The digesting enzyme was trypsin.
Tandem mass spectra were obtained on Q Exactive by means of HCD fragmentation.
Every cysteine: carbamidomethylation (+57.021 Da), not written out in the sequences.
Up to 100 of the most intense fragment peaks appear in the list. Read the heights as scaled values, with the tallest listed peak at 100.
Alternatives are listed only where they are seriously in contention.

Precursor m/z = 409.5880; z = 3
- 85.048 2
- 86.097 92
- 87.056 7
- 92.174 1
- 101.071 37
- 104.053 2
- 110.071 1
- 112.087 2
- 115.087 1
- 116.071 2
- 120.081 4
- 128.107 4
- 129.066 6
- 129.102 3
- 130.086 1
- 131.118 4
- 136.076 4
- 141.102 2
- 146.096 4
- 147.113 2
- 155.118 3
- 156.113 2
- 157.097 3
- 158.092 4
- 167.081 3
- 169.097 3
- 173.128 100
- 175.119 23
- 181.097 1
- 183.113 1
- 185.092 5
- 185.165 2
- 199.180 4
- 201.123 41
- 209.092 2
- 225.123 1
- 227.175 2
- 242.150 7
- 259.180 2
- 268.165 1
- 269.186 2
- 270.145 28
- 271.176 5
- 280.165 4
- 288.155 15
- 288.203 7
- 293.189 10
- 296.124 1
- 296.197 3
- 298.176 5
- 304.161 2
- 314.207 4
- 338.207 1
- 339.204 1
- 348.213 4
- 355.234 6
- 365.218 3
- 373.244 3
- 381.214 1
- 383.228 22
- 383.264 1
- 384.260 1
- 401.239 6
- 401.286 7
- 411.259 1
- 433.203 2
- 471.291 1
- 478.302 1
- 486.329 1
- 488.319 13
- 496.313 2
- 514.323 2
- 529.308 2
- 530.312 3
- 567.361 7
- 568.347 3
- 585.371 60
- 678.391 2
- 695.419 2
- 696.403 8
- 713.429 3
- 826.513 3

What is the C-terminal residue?
R, that is, arginine.

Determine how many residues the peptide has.
It contains 11 residues.

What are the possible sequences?
SLSIIQPSLLR
Match confidence: near certain, 99%

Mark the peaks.
Imm-L/I 86.10 | Imm-Q 101.07 | Imm-R-NH3 112.09 | internal PS-CO 157.10 | y1-NH3 158.09 | internal PS-H2O 167.08 | a2 173.13 | y1 175.12 | b2-H2O 183.11 | internal PS 185.09 | internal II-CO 199.18 | b2 201.12 | internal II 227.18 | internal IQ 242.15 | b3-H2O 270.15 | y2-NH3 271.18 | internal PSL-H2O 280.17 | b3 288.16 | y2 288.20 | y5²⁺ 293.19 | internal LSI-H2O 296.20 | internal PSL 298.18 | internal LSI 314.21 | internal IQP 339.20 | y6-H2O²⁺ 348.21 | internal IIQ 355.23 | a4 373.24 | b4-H2O 383.23 | y3-NH3 384.26 | b4 401.24 | y3 401.29 | internal PSLL 411.26 | y4-NH3 471.29 | a5 486.33 | y4 488.32 | b5-H2O 496.31 | b5 514.32 | y5-H2O 567.36 | y5-NH3 568.35 | y5 585.37 | y6-H2O 695.42 | y6-NH3 696.40 | y6 713.43 | y7 826.51